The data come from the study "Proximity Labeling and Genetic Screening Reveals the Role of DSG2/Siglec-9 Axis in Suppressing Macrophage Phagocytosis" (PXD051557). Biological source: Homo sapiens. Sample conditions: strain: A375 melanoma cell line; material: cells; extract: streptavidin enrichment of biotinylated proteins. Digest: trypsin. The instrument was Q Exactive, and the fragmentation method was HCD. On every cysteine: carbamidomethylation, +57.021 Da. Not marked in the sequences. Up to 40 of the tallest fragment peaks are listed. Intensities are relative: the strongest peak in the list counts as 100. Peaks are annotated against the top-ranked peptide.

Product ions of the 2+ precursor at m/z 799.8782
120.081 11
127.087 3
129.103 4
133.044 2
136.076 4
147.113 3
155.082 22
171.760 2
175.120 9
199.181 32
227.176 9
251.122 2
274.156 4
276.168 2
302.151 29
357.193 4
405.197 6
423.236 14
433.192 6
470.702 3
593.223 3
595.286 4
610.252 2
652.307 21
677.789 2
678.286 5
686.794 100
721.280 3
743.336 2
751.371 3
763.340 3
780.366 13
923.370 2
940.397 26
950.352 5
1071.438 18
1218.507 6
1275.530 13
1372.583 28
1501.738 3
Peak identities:
imm F: 120.081
int. PG-CO: 127.087
imm C(cam): 133.044
int. PG: 155.082
y1: 175.120
a2: 199.181
b2: 227.176
y2: 276.168
int. PGF: 302.151
y3: 423.236
int. PGFM: 433.192
y8 2+: 470.702
int. PGFMC: 593.223
y5: 595.286
y6: 652.307
y12-H2O 2+: 677.789
y12-NH3 2+: 678.286
y12 2+: 686.794
int. PGFMCQ: 721.280
y13 2+: 743.336
y7-NH3: 763.340
y7: 780.366
y8-NH3: 923.370
y8: 940.397
y9: 1071.438
y10: 1218.507
y11: 1275.530
y12: 1372.583
Possible sequences:
1) IIPGFMCQGGDFTR	very strong
PTMs: only the fixed ones
Theoretical neutral mass: 1597.7381 Da
Backbone bonds with an ion: 12 of 13
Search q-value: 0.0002
Measured neutral mass: 1597.742 Da
Residues the ladder does not order: G10-D11